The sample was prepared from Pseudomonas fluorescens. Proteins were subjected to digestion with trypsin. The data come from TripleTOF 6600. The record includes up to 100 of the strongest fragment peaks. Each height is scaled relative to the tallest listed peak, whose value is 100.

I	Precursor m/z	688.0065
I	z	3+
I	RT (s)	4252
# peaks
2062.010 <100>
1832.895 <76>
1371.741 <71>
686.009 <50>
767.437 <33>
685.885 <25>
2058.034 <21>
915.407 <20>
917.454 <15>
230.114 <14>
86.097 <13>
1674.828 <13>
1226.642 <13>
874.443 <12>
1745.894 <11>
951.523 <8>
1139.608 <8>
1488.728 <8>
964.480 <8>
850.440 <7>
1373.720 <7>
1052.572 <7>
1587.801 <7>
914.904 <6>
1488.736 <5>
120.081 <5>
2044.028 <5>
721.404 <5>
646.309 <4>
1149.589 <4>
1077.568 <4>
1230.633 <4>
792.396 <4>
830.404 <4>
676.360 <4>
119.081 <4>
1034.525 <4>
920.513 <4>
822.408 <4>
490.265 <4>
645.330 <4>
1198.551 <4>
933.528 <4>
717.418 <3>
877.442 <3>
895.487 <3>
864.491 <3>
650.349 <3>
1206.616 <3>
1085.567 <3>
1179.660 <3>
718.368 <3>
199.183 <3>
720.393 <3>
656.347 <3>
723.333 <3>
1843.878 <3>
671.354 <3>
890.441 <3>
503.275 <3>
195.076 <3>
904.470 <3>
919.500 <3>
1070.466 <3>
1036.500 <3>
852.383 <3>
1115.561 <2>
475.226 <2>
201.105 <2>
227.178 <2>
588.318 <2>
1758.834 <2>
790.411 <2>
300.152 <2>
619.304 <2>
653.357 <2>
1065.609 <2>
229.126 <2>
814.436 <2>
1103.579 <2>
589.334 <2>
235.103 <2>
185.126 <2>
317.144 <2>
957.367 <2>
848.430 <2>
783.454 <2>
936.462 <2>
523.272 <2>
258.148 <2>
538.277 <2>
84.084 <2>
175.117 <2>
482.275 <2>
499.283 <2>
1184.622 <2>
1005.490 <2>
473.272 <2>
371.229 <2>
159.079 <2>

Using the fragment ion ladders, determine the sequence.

Taking the precursor at m/z 688.0065 with its charge of 3+, we get a neutral mass of 2060.998 Da.

Take water plus a proton (19.018) as the start and read the y series from the C-terminus:
y1 175.117: +156.099 = R
y? 490.265: +315.148 = a stretch that the mass alone does not identify
y? 717.418: +227.153 = a gap consistent with A + R, or K + V
y? 864.491: +147.073 = F
y? 951.523: +87.032 = S
y? 1052.572: +101.049 = T
y? 1139.608: +87.036 = S
y? 1226.642: +87.034 = S
y? 1373.720: +147.078 = F
y? 1488.736: +115.016 = D
y? 1587.801: +99.065 = V
y? 1674.828: +87.027 = S
y? 1832.895: +158.067 = a gap consistent with A + S, or G + T
From the last y ion to the whole peptide (MH+): 229.11 = a gap consistent with Q + T

The b series goes from the N-terminus, and its starting value is a proton (1.007):
b2 230.114: +229.107 = a gap consistent with Q + T
b3 317.144: +87.030 = S

The complement of y 1674.828 lies 71.04 from b 317.144: A

What the steps support is <229.107>SASVDFSSTSF<227.153><315.148>R; they leave the rest open.

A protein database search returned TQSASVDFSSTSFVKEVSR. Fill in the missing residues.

TQ weighs 229.106, for the gap of 229.107.
VK weighs 227.163, for the gap of 227.153.
EVS weighs 315.143, for the gap of 315.148.
Whole peptide: calculated 2061.001 Da, measured 2060.998.

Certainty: 99%
Annotation: 120.081 imm. F; 175.117 y1; 230.114 b2; 317.144 b3; 490.265 y4; 717.418 y6; 864.491 y7; 933.528 y8-H2O; 951.523 y8; 1052.572 y9; 1139.608 y10; 1226.642 y11; 1373.720 y12; 1488.736 y13; 1587.801 y14; 1674.828 y15; 1745.894 y16; 1832.895 y17; 2062.010 precursor
Likely interfering peptide: AVEINEAFQISR (2+), giving 850.440 y7; 964.480 y8; 1077.568 y9; 1206.616 y10